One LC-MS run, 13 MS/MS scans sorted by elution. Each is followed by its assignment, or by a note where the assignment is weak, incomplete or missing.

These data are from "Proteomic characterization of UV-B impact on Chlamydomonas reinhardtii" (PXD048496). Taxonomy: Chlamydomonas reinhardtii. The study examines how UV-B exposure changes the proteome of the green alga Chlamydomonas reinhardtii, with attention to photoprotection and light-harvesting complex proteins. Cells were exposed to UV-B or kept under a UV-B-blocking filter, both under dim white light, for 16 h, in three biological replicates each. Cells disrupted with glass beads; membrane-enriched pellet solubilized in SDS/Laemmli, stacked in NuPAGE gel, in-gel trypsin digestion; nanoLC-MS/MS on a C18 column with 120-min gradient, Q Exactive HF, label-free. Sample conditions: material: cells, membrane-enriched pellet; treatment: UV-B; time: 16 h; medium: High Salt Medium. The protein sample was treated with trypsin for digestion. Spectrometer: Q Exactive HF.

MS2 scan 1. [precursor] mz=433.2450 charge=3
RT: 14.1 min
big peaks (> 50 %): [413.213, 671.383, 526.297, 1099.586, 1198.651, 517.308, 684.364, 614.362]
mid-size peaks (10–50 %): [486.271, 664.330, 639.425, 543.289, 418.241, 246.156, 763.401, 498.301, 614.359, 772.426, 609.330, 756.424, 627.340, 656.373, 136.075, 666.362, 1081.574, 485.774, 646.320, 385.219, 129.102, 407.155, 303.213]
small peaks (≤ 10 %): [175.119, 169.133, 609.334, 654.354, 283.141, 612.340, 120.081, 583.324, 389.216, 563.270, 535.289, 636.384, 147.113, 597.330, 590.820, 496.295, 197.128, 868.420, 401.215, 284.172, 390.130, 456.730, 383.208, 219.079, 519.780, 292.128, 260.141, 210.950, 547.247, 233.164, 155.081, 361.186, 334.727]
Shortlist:
1) [Formyl]-RVEITGPVDRK (moderate)
Annotation: 129.102 -> y1-H2O; 147.113 -> y1; 155.081 -> internal GP; 169.133 -> internal PV-CO; 197.128 -> internal PV; 284.172 -> b2; 303.213 -> y2; 385.219 -> a3; 401.215 -> y3-NH3; 413.213 -> b3; 418.241 -> y3; 498.301 -> a4; 517.308 -> y4; 526.297 -> b4; 597.330 -> y5-NH3; 609.334 -> b5-H2O; 614.362 -> y5; 627.340 -> b5; 654.354 -> y6-NH3; 656.373 -> a6; 666.362 -> b6-H2O; 671.383 -> y6; 684.364 -> b6; 763.401 -> b7-H2O; 772.426 -> y7

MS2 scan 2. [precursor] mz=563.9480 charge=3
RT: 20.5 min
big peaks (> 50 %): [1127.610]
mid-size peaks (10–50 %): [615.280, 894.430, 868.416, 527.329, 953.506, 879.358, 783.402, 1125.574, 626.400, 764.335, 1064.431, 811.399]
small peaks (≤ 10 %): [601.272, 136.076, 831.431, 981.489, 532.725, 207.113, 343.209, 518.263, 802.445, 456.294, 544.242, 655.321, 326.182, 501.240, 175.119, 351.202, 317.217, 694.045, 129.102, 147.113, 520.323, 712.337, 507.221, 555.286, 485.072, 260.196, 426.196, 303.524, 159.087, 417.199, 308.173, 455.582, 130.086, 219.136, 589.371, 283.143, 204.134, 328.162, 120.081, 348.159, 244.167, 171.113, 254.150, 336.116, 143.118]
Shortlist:
1) [Formyl]-GRGGSTGYDNAVALPAR (low)
2) GRGGST[Formyl]GYDNAVALPAR (very low)
3) GRGGS[Formyl]TGYDNAVALPAR (very low)
The site of the modification is ambiguous.
Annotation (best match): 136.076 -> Y immonium; 175.119 -> y1; 326.182 -> y3-NH3; 343.209 -> y3; 456.294 -> y4; 527.329 -> y5; 532.725 -> b11(2+); 544.242 -> b6; 601.272 -> b7; 626.400 -> y6; 764.335 -> b8; 879.358 -> b9; 1064.431 -> b11

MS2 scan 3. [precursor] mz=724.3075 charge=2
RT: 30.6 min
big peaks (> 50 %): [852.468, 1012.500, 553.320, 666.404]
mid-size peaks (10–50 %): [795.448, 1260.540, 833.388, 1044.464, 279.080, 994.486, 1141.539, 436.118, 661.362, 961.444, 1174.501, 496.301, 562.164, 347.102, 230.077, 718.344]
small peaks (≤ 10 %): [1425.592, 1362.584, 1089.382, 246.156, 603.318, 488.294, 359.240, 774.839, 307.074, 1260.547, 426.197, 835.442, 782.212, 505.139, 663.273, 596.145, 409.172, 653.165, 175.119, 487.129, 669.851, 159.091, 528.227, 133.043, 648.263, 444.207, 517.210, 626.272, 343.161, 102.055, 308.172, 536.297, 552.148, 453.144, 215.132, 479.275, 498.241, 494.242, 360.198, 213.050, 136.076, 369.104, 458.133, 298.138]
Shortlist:
1) C[Pyro-carbamidomethyl]YEC[Carbamidomethyl]GEIGHIAR (moderate)
Annotation: 102.055 -> E immonium; 133.043 -> C(cam) immonium; 136.076 -> Y immonium; 175.119 -> y1; 246.156 -> y2; 279.080 -> a2; 307.074 -> b2; 308.172 -> internal IGH; 347.102 -> internal EC[Carbamidomethyl]G; 359.240 -> y3; 436.118 -> b3; 453.144 -> internal YEC[Carbamidomethyl]; 479.275 -> y4-NH3; 496.301 -> y4; 498.241 -> y9-NH3(2+); 536.297 -> y5-NH3; 553.320 -> y5; 596.145 -> b4; 653.165 -> b5; 666.404 -> y6; 782.212 -> b6; 795.448 -> y7; 835.442 -> y8-NH3; 852.468 -> y8; 994.486 -> y9-H2O; 1012.500 -> y9; 1089.382 -> b9; 1141.539 -> y10

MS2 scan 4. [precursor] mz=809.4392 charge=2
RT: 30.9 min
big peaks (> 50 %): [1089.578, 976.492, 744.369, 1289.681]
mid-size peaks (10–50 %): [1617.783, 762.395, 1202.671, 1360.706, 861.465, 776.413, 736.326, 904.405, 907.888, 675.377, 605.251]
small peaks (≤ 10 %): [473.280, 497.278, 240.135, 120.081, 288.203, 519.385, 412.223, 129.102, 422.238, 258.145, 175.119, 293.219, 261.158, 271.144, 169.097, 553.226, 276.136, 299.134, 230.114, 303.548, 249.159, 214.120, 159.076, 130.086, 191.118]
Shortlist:
1) VSAASLLDVSTTTD[Dehydrated]KK (low)
2) VSAASLLDVSTTT[Dehydrated]DKK (very low)
The site of the modification is ambiguous.
Annotation (best match): 129.102 -> y1-H2O; 130.086 -> y1-NH3; 159.076 -> internal SA; 169.097 -> b2-H2O; 230.114 -> internal SAA; 240.135 -> b3-H2O; 258.145 -> b3; 422.238 -> y8-H2O(2+); 473.280 -> y4; 675.377 -> y6; 762.395 -> y7; 861.465 -> y8; 976.492 -> y9; 1089.578 -> y10; 1202.671 -> y11; 1289.681 -> y12; 1360.706 -> y13

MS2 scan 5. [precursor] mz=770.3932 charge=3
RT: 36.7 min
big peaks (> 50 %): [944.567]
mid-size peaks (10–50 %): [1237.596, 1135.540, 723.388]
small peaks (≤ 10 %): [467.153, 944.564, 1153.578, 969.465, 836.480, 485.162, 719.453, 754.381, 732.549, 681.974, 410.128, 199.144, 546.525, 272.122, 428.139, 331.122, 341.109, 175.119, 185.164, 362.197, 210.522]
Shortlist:
1) VVIVDTSNEIGGDGDIPHSGIGR at M+2 (low)
Annotation: 175.119 -> y1; 199.144 -> b2; 331.122 -> internal SNE; 362.197 -> y7(2+); 723.388 -> y7; 836.480 -> y8; 1237.596 -> y13

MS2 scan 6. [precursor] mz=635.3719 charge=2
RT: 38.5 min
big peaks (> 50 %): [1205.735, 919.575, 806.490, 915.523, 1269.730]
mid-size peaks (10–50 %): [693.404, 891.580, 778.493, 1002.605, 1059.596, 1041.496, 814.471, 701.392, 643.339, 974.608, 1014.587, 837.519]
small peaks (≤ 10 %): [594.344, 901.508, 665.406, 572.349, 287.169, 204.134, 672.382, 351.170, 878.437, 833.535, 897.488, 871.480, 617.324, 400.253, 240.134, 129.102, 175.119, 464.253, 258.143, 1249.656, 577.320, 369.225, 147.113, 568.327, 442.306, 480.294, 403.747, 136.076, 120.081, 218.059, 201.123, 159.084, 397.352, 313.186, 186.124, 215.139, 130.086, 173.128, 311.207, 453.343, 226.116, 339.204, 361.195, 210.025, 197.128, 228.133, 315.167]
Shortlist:
1) [Formyl]-ALRPGAVILM[Oxidation]GK (moderate)
Annotation: 129.102 -> y1-H2O; 130.086 -> y1-NH3; 147.113 -> y1; 186.124 -> y2-H2O; 204.134 -> y2; 226.116 -> internal PGA; 228.133 -> internal GAV; 287.169 -> y3-CH4SO; 351.170 -> y3; 369.225 -> b3; 400.253 -> y4-CH4SO; 403.747 -> b8(2+); 464.253 -> y4; 665.406 -> a7; 693.404 -> b7; 778.493 -> a8; 806.490 -> b8; 837.519 -> y9-CH4SO; 891.580 -> a9; 901.508 -> y9; 919.575 -> b9; 1002.605 -> b10-CH4SO; 1269.730 -> parent

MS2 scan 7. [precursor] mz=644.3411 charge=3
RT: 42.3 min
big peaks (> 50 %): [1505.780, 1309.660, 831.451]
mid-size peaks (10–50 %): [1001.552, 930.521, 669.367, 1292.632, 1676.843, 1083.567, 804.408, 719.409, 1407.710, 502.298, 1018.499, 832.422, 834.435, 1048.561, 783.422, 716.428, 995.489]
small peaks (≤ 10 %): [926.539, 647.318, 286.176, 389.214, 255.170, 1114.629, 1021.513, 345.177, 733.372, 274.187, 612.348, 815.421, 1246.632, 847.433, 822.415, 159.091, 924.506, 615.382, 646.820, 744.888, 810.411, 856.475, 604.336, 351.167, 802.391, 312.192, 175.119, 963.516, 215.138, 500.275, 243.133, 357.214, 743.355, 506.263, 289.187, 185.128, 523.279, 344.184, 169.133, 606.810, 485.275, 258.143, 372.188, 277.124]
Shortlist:
1) [Formyl]-LLGNPVPEAPVRNEQNR (moderate)
Annotation: 175.119 -> y1; 255.170 -> b2; 312.192 -> b3; 506.263 -> b5-NH3; 606.810 -> y10(2+); 646.820 -> y11-NH3(2+); 719.409 -> b7; 744.888 -> y13-NH3(2+); 810.411 -> y14(2+); 1083.567 -> y9; 1292.632 -> y11-NH3; 1309.660 -> y11; 1505.780 -> y13; 1676.843 -> y15

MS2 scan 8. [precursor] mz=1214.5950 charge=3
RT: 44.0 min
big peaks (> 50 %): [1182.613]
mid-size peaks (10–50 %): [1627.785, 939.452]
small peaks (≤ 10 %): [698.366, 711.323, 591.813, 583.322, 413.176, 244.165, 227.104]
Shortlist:
1) ATEESVEVKPVASTSESSEPEWVPVC[Carbamidomethyl]KPEDLPK at M+1 (low)
Annotation: 227.104 -> internal EP; 244.165 -> y2; 591.813 -> y10(2+); 698.366 -> y6; 1182.613 -> y10; 1627.785 -> b16-NH3

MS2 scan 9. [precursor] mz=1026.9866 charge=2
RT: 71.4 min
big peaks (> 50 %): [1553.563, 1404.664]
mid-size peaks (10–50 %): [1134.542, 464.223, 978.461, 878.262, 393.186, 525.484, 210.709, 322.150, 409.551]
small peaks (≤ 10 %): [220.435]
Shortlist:
1) [Formyl]-VHGAAWVAC[Carbamidomethyl]GALSAYNSYK (low)
Annotation: 322.150 -> b3; 393.186 -> b4; 464.223 -> b5

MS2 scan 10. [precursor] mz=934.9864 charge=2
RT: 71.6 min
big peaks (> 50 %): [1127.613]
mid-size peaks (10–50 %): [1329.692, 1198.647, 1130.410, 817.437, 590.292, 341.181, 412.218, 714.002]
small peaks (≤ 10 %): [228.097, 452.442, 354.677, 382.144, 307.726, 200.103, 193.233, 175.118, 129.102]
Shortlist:
1) [Formyl]-AQLAQMAPVVKDEWVR (very low)
Annotation: 175.118 -> y1; 200.103 -> a2; 228.097 -> b2; 341.181 -> b3; 412.218 -> b4; 1127.613 -> y9; 1198.647 -> y10; 1329.692 -> y11

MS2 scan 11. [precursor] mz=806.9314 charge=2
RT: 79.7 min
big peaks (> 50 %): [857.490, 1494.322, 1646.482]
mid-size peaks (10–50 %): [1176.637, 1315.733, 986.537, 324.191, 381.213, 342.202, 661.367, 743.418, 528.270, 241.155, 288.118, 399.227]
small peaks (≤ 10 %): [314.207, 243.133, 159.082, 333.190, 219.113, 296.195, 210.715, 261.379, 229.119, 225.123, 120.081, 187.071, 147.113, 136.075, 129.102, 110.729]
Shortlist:
1) [Formyl]-VLTGEVEPVAGTVWK (high)
Mods: formylation on the N-terminus | Monoisotopic mass: 1611.8508 Da | Cleavages seen: 9 of 14
Annotation: 129.102 -> y1-H2O; 147.113 -> y1; 187.071 -> internal GE; 229.119 -> internal EV; 241.155 -> b2; 288.118 -> internal TGE; 314.207 -> a3; 324.191 -> b3-H2O; 333.190 -> y2; 342.202 -> b3; 381.213 -> b4-H2O; 399.227 -> b4; 528.270 -> b5; 661.367 -> y6; 743.418 -> y7-NH3; 857.490 -> y8; 986.537 -> y9

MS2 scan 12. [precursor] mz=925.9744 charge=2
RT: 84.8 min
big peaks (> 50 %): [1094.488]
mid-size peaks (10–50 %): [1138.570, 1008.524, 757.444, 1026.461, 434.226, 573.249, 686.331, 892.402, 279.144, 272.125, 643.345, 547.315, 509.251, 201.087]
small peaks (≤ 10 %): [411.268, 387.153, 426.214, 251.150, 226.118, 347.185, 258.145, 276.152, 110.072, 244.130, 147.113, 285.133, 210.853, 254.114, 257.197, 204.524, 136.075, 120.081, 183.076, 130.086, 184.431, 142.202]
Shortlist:
1) [Formyl]-IHFM[Oxidation]LSSYAPIISAEK (high)
Mods: formylation on the N-terminus and oxidation on M4 | Monoisotopic mass: 1849.9284 Da | Cleavages seen: 9 of 15
Annotation: 110.072 -> H immonium; 120.081 -> F immonium; 130.086 -> y1-NH3; 136.075 -> Y immonium; 147.113 -> y1; 183.076 -> internal AE-H2O; 201.087 -> internal AE; 251.150 -> a2; 258.145 -> y2-H2O; 276.152 -> y2; 279.144 -> b2; 285.133 -> internal HF; 426.214 -> b3; 434.226 -> y4; 509.251 -> b4-CH4SO; 547.315 -> y5; 573.249 -> b4; 686.331 -> b5; 757.444 -> y7; 1094.488 -> b9

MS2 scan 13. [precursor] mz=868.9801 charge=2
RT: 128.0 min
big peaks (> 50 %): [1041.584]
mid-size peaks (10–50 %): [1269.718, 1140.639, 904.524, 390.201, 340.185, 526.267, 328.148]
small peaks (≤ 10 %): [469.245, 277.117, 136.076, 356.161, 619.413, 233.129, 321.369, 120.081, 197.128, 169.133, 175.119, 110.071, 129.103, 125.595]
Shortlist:
1) C[Pyro-carbamidomethyl]VLLGAVHGIVEALFR (low)
Annotation: 110.071 -> H immonium; 120.081 -> F immonium; 175.119 -> y1; 356.161 -> b3; 469.245 -> b4; 526.267 -> b5; 904.524 -> y8; 1041.584 -> y9; 1140.639 -> y10